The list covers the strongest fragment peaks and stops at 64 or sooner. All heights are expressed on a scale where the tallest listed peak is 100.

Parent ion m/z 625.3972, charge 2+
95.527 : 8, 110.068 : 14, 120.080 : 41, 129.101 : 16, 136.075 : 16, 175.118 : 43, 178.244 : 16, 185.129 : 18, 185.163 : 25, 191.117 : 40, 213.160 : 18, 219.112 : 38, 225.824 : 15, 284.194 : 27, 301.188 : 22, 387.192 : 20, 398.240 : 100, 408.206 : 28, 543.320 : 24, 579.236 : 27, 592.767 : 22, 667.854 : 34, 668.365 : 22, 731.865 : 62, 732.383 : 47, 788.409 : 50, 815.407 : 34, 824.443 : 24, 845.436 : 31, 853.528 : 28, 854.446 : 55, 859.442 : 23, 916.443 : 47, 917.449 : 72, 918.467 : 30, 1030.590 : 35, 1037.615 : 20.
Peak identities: {"301.188": "y3 +PGK", "398.240": "y4 +P", "853.528": "y8", "1037.615": "y10 +AL", "213.160": "b2 +IV", "284.194": "b3 +A", "129.101": "y1-H2O", "185.163": "a2"}
Match: IVALKDIVPPGK
Probability: 90%
Formula: C59H104N14O15
Error: -0.6 ppm
Share of listed intensity explained: 21%
Bond coverage: 5 of 11
Order not shown by the fragments: I1-V2, K5-V8, P10-K12

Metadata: Recorded for this sample: organism: Saccharomyces cerevisiae. Digestion protease: trypsin. Peptides were fragmented with HCD.